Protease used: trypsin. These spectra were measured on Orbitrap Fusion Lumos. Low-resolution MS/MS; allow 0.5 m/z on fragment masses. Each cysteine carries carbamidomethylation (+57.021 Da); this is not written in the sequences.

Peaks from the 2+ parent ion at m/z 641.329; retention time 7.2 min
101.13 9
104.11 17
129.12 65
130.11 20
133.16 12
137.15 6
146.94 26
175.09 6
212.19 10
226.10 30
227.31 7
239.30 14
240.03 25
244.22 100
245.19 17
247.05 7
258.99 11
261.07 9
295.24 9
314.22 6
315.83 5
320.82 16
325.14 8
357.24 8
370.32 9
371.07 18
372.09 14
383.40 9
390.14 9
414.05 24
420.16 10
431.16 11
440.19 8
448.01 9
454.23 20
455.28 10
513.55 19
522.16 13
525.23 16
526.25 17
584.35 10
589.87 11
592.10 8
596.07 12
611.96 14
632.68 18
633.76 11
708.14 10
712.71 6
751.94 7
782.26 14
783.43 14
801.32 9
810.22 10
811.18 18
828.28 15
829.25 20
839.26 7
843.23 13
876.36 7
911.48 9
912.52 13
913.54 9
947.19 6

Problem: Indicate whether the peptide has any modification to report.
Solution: Yes, this peptide has cyclisation to pyroglutamate on the N-terminus.

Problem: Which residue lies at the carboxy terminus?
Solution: K = lysine.

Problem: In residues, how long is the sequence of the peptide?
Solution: Residues: 11.

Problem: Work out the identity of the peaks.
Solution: 104.11 -> Imm-M, 129.12 -> y1-H2O, 146.94 -> y1, 226.10 -> y2-H2O, 240.03 -> b2, 244.22 -> y2, 357.24 -> y3, 371.07 -> b3, 454.23 -> y4, 525.23 -> y5, 810.22 -> b7-H2O, 811.18 -> b7-NH3, 828.28 -> b7, 911.48 -> y8

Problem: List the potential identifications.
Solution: (-17.03)-QQMEEKAPLPK
Confidence: 99%
Alternatives: nothing close

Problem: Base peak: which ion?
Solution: The ion y2 gives the peak at m/z 244.22; it corresponds to the last 2 residues (PK), charge 1+.

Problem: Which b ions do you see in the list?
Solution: b2, b3 and b7.